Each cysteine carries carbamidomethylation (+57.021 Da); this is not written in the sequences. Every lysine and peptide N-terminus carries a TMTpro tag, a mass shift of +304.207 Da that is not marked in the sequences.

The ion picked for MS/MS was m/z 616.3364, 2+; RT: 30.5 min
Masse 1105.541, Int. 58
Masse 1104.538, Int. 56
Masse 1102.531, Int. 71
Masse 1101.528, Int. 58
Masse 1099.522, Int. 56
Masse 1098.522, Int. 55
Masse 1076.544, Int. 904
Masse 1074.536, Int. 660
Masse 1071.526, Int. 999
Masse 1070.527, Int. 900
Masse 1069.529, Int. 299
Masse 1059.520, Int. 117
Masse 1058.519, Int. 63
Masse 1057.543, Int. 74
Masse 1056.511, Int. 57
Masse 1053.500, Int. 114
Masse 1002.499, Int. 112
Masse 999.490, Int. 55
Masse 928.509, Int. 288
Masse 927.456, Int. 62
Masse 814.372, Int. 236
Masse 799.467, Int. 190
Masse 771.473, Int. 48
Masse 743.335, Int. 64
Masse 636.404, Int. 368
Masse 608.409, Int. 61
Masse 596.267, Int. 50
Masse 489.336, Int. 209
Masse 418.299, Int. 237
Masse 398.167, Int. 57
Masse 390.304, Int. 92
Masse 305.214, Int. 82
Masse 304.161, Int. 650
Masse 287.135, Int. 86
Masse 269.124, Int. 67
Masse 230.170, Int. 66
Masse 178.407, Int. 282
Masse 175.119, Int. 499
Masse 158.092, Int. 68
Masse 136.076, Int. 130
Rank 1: IAFYEER
Assignment confidence: 99%
Mass error: +1.1 ppm
Bond coverage: 6 of 6
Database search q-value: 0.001
What each peak is:
136.076,imm(Y)
158.092,y1-17
175.119,y1
287.135,y2-17
304.161,y2
305.214,cleaved tag
390.304,a1
418.299,b1
489.336,b2
596.267,y4
608.409,a3
636.404,b3
743.335,y5
771.473,a4
799.467,b4
814.372,y6
928.509,b5
1057.543,b6

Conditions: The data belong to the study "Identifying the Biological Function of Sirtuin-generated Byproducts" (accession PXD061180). Taxon: Homo sapiens. Conditions of this sample: strain: HCT116; material: cell lysate; extract: soluble fraction after 48-58 °C heat gradient; multiplexed treatments: water control, O-acetyl-ADP-ribose, ADP-ribose, nicotinamide, NAD, AMP (1 mM each). Digestion protease: trypsin. Acquired on Orbitrap Fusion Lumos with HCD.